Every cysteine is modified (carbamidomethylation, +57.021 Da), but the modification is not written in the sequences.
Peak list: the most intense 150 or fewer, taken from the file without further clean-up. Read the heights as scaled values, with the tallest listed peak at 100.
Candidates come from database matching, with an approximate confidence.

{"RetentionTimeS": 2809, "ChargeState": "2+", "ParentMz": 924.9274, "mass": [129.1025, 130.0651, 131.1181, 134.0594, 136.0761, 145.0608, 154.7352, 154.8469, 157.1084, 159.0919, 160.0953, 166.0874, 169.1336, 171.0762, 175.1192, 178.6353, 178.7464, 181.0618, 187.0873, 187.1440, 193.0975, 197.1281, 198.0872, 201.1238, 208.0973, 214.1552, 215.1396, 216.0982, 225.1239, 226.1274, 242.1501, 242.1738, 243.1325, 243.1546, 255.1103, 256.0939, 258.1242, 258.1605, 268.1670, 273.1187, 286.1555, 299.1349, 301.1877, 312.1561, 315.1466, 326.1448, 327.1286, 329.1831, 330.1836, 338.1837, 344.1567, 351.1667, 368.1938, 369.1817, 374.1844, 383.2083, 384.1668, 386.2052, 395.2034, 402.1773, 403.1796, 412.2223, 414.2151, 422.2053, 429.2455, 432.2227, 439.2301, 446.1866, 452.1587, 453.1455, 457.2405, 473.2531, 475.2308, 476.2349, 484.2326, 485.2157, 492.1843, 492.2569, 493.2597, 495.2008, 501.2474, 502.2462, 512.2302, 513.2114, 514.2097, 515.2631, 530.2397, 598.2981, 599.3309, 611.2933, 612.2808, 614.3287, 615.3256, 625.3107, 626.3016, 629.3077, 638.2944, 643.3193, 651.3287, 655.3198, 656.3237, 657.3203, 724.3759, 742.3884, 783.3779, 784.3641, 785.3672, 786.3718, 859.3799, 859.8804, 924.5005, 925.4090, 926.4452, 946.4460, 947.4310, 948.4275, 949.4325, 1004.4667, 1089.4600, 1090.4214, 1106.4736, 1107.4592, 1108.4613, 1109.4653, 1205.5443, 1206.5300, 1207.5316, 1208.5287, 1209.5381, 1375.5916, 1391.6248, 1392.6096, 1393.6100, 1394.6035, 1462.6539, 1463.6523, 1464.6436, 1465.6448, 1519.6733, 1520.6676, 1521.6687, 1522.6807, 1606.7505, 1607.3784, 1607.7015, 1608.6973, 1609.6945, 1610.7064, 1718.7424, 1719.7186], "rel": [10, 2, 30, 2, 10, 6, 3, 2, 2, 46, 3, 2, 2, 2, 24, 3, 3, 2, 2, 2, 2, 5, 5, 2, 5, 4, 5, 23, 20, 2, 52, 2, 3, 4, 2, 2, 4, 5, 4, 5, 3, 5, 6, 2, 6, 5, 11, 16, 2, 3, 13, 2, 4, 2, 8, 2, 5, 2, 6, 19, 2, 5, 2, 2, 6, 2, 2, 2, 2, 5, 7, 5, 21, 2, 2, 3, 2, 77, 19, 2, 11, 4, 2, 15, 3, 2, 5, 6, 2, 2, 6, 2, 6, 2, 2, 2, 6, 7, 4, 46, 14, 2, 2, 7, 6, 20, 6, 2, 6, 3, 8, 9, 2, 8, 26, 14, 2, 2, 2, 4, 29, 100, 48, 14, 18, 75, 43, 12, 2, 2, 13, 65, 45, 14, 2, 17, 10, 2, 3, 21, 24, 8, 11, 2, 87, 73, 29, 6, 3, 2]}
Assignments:
  175.1192 y_1
  338.1837 y_2
  395.2034 y_3
  492.2569 y_4
  655.3198 y_5
  784.3641 y_6
  947.4310 y_7
  1107.4592 y_8
  1206.5300 y_9
  1392.6096 y_10
  1463.6523 y_11
  1520.6676 y_12
  1607.7015 y_13
  242.1501 b_2
  329.1831 b_3
  386.2052 b_4
  457.2405 b_5
  643.3193 b_6
  742.3884 b_7
  157.1084 y_1-H2O
  475.2308 y_4-NH3
  638.2944 y_5-NH3
  1090.4214 y_8-NH3
  1375.5916 y_10-NH3
  1718.7424 y_14-NH3
  859.3799 y_14-H2O^2
  225.1239 b_2-NH3
  312.1561 b_3-NH3
  368.1938 b_4-H2O
  369.1817 b_4-NH3
  439.2301 b_5-H2O
  625.3107 b_6-H2O
  626.3016 b_6-NH3
  724.3759 b_7-H2O
  214.1552 a_2
  301.1877 a_3
  429.2455 a_5
  615.3256 a_6
  145.0608 int SG
  198.0872 int QS-H2O
  216.0982 int QS
  255.1103 int QSG-H2O
  258.1242 int AW
  258.1605 int WV-CO
  273.1187 int QSG
  286.1555 int WV
  315.1466 int GAW
  344.1567 int QSGA
  402.1773 int SGAW
  414.2151 int GAWV
  446.1866 int WVC
  453.1455 int CYQ[+0.9840]
  136.0761 imm. Y
  159.0919 imm. W
  160.0953 imm. W isotope
  226.1274 b_2-NH3 isotope
  243.1546 b_2 isotope
  330.1836 b_3 isotope
  403.1796 int SGAW isotope
  476.2349 y_4-NH3 isotope
  493.2597 y_4 isotope
  656.3237 y_5 isotope
  785.3672 y_6 isotope
  786.3718 y_6 2nd isotope
  859.8804 y_14-H2O^2 isotope
  948.4275 y_7 isotope
  949.4325 y_7 2nd isotope
  1108.4613 y_8 isotope
  1109.4653 y_8 2nd isotope
  1207.5316 y_9 isotope
  1208.5287 y_9 2nd isotope
  1209.5381 y_9 3rd isotope
  1393.6100 y_10 isotope
  1394.6035 y_10 2nd isotope
  1464.6436 y_11 isotope
  1465.6448 y_11 2nd isotope
  1521.6687 y_12 isotope
  1522.6807 y_12 2nd isotope
  1608.6973 y_13 isotope
  1609.6945 y_13 2nd isotope
  1610.7064 y_13 3rd isotope
First choice: IQSGAWVCYQ[+0.9840]YPGYR, very strong, 99%
Theoretical neutral mass: 1847.8301 Da; Bond coverage: 13 of 14; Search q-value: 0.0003; Taxon: Homo sapiens; Observed mass: 1847.840 Da

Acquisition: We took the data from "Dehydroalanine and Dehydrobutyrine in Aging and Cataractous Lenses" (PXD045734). The sample analysed here came from Homo sapiens. Conditions of this sample: material: lens fiber cells; extract: urea-insoluble fraction; lens region: inner nucleus. Digest: trypsin. Acquired on Q Exactive with HCD.